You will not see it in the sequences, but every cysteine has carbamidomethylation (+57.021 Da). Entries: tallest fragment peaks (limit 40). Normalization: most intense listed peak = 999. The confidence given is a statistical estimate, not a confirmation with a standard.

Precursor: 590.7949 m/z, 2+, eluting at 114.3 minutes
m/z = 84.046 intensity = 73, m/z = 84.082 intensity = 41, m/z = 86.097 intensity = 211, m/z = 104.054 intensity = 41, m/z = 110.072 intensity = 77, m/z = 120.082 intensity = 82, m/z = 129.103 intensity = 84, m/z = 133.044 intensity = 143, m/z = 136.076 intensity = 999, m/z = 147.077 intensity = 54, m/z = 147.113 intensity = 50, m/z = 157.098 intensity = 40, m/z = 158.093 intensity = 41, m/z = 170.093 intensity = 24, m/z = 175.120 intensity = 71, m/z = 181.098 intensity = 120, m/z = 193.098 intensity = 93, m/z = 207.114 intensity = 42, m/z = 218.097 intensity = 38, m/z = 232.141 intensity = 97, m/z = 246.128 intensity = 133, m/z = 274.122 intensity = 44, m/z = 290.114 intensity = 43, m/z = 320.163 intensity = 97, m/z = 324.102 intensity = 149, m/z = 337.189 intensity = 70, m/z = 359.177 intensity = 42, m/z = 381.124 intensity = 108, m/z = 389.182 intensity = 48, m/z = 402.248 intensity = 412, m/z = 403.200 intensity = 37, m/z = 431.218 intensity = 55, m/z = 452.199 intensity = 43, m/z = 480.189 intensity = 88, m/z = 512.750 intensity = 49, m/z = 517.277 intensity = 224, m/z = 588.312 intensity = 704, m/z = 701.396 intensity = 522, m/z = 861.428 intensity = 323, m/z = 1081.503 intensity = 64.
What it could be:
- VGYCIADGLGR: 0.99
Modified residues: only the fixed ones
Molecular formula: C50H81N15O16S
Error: +3.9 ppm
Share of listed intensity explained: 82%
Precursor neutral mass: 1179.575 Da
Stretches of unproven order: V1-G2, G8-L9
Labelled peaks:
ion	m/z
imm. L/I	86.097
a2	129.103
imm. C(cam)	133.044
imm. Y	136.076
b2	157.098
y1-NH3	158.093
y1	175.120
y2	232.141
int. CI-CO	246.128
int. CI	274.122
b3	320.163
int. YC	324.102
int. GYC	381.124
y4	402.248
y8^2+	431.218
a4	452.199
b4	480.189
y9^2+	512.750
y5	517.277
y6	588.312
y7	701.396
y8	861.428

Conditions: Sample details: organism: Helicobacter pylori. Digestion: trypsin.